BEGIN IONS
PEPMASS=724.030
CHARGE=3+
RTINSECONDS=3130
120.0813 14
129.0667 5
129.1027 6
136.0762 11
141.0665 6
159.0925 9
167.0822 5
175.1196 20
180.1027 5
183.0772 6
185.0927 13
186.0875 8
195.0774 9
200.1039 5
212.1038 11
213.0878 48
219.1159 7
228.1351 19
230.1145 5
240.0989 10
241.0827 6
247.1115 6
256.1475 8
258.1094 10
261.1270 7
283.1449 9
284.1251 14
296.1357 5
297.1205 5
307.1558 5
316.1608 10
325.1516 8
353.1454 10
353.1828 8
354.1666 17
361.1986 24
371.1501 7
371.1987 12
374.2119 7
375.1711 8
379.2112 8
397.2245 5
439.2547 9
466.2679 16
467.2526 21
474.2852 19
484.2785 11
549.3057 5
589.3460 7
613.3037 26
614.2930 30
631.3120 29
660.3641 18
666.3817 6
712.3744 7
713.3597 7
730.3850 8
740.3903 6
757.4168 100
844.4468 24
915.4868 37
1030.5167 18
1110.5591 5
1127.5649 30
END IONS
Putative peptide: QELLM(ox)VQANPDASPWLWR
Chance of being right: 99%
Modifications: oxidation on M5 | Chemical formula: C98H148N26O28S | Monoisotopic mass: 2169.0677 Da | Matched intensity: 82% | Source protein: Tubby-related protein 2 (TULP2, O00295) | Residues: 41-58 | Protein's organism: Homo sapiens | Stretches of unproven order: Q1-E2, Q7-N9
What each peak is:
ion	m/z
imm(W)	159.0925
int SP-H2O	167.0822
y1	175.1196
int SP	185.0927
int AN	186.0875
int QA	200.1039
int NP	212.1038
int PD	213.0878
int M(ox)V-CO	219.1159
int VQ	228.1351
a2	230.1145
b2-H2O	240.0989
b2-NH3	241.0827
int M(ox)V	247.1115
b2	258.1094
int LM(ox)	261.1270
int PDA	284.1251
b3-H2O	353.1828
b3-NH3	354.1666
y2	361.1986
b3	371.1987
int LLM(ox)	374.2119
int M(ox)VQ	375.1711
y5++	379.2112
int PWL	397.2245
b4-H2O	466.2679
b4-NH3	467.2526
y3	474.2852
b4	484.2785
b5-H2O	613.3037
b5-NH3	614.2930
b5	631.3120
y4	660.3641
b6-CH4SO	666.3817
b6-H2O	712.3744
b6-NH3	713.3597
b6	730.3850
y5-NH3	740.3903
y5	757.4168
y6	844.4468
y7	915.4868
y8	1030.5167
y9	1127.5649

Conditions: The sample was sourced from Homo sapiens. Peptides were produced with trypsin as the protease. Tandem mass spectra were obtained by HCD.